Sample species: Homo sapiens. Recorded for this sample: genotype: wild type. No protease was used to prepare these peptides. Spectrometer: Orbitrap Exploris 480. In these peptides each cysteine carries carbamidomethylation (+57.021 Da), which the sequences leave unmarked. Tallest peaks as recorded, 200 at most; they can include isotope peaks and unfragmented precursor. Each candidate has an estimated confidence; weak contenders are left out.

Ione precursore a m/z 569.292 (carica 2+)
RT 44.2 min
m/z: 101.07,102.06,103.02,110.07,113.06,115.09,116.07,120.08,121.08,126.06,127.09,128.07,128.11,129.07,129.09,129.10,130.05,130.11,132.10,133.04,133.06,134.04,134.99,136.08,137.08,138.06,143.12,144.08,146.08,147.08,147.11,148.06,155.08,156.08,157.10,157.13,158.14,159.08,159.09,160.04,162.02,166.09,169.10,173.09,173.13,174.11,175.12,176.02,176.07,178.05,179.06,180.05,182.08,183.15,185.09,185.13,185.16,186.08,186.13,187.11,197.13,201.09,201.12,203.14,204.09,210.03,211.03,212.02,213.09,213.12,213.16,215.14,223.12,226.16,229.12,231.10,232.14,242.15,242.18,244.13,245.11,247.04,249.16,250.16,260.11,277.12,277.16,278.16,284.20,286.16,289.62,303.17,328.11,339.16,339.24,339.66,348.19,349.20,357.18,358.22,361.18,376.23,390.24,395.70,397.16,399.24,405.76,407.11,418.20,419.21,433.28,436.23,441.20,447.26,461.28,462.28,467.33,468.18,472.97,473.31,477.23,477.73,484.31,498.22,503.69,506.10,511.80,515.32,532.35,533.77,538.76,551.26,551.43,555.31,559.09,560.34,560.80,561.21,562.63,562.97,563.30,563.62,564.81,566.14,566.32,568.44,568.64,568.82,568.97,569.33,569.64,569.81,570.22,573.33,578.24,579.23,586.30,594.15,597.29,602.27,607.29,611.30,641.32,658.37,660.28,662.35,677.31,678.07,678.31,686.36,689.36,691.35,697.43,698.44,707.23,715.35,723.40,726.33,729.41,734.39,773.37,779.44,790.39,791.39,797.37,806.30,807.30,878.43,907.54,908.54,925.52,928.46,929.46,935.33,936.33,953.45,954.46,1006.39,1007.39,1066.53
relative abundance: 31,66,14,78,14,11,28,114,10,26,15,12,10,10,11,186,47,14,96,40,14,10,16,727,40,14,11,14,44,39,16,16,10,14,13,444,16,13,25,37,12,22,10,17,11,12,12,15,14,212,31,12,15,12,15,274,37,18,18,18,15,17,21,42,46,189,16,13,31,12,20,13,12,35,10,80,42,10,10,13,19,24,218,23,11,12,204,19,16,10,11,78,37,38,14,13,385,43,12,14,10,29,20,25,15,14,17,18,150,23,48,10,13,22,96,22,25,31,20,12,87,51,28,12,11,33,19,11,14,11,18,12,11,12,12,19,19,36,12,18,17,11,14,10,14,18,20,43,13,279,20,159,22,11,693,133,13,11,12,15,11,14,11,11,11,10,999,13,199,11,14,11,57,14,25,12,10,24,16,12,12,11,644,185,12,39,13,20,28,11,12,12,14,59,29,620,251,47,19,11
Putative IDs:
1. ALYLVCGERG (99%)
Matched intensity: 63%
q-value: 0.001
Ion assignments: 232.14 [y2 +RG]; 361.18 [y3 +E]; 418.20 [y4 +G]; 578.24 [y5 +C]; 289.62 [y5^2+]; 677.31 [y6 +V]; 339.16 [y6^2+]; 790.39 [y7 +L]; 395.70 [y7^2+]; 953.45 [y8 +Y]; 477.23 [y8^2+]; 533.77 [y9^2+ +L]; 185.13 [b2 +AL]; 348.19 [b3 +Y]; 461.28 [b4 +L]; 561.21 [y5-17]; 660.28 [y6-17]; 773.37 [y7-17]; 157.13 [a2]; 433.28 [a4]; 213.16 [int LV]; 249.16 [int LY-28]; 260.11 [int VC]; 277.16 [int LY]; 376.23 [int YLV]; 390.24 [int LYL]; 102.06 [imm(E)]; 133.04 [imm(C(cam))]; 136.08 [imm(Y)]; 137.08 [imm(Y) M+1]; 158.14 [a2 M+1]; 186.13 [b2 M+1]; 250.16 [int LY-28 M+1]; 278.16 [int LY M+1]; 339.66 [y6^2+ M+1]; 349.20 [b3 M+1]; 419.21 [y4 M+1]; 462.28 [b4 M+1]; 477.73 [y8^2+ M+1]; 579.23 [y5 M+1]; 678.31 [y6 M+1]; 791.39 [y7 M+1]; 954.46 [y8 M+1]